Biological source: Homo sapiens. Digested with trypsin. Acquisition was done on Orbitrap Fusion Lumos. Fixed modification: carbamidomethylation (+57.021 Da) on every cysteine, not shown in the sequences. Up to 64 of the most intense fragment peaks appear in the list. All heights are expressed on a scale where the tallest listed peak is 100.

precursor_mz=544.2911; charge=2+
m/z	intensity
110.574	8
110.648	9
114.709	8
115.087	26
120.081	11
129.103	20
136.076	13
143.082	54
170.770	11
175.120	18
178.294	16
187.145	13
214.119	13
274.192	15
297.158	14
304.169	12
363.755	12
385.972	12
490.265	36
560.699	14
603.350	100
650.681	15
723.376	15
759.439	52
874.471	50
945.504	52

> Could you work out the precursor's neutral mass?
1086.568 Da, found by subtracting 1.00728 from the m/z and multiplying the difference by 2.

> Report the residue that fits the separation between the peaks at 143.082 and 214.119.
Subtraction gives 71.037, which matches the residue mass of alanine (A) (71.037).

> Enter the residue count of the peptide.
Residues: 11.

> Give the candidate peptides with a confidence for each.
{"AAADGVLSEVR": 0.99}

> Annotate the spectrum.
- y5, 603.350
- b2, 143.082
- y7, 759.439
- y9, 945.504
- y8, 874.471
- y4, 490.265
- a2, 115.087
- y1, 175.120
- y2, 274.192
- b3, 214.119

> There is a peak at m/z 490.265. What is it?
Peak at m/z 490.265, assigned y4: the last 4 residues (SEVR), charge 1+.

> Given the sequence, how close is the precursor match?
The deviation from the calculated m/z of 544.2907 is +0.7 ppm.

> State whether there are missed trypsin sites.
It has none.

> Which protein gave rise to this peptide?
Programmed cell death protein 7 (PDCD7, Q8N8D1), residues 296 to 306.